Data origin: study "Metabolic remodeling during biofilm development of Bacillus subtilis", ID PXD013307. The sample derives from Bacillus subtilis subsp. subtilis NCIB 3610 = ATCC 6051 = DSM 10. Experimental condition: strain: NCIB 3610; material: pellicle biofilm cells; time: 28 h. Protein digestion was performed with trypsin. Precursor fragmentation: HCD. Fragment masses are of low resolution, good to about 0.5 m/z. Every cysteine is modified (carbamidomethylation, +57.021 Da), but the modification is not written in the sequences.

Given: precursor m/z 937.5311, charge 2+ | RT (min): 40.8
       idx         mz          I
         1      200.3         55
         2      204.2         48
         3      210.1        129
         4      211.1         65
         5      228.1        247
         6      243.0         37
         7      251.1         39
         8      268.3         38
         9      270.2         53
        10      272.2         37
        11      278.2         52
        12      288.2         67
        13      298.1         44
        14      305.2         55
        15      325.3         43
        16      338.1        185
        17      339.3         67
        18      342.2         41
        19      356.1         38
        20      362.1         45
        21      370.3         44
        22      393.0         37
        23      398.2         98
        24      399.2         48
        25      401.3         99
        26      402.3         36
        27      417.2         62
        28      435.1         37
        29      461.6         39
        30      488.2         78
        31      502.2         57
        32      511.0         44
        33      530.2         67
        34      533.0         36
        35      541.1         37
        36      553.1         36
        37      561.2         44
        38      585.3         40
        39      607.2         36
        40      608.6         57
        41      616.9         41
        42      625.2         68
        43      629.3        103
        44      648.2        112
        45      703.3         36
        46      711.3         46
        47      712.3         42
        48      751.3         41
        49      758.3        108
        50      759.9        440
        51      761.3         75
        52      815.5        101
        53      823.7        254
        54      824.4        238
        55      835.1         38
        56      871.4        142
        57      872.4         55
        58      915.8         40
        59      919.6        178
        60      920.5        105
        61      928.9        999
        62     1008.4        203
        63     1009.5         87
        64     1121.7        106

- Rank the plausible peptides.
    QVKPGDQLHLEVEIIR, probability 99%

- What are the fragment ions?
  759.9 y13(2+)
823.7 y14(2+)
228.1 b2
1008.4 y8
338.1 b3-H2O
871.4 y7
210.1 b2-H2O
758.3 y6
1121.7 y9
629.3 y5
401.3 y3
1009.5 y8 isotope
625.2 b6
288.2 y2
530.2 y4
872.4 y7 isotope
711.3 y12(2+)
561.2 y9(2+)
356.1 b3
435.1 b4-H2O
402.3 y3 isotope
607.2 b6-H2O

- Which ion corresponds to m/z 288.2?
  m/z 288.2 is labelled y2, which refers to the last 2 residues (IR), charge 1+.

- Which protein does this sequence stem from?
  3-hydroxyacyl-[acyl-carrier-protein] dehydratase FabZ (fabZ, P94584), residues 96 to 111.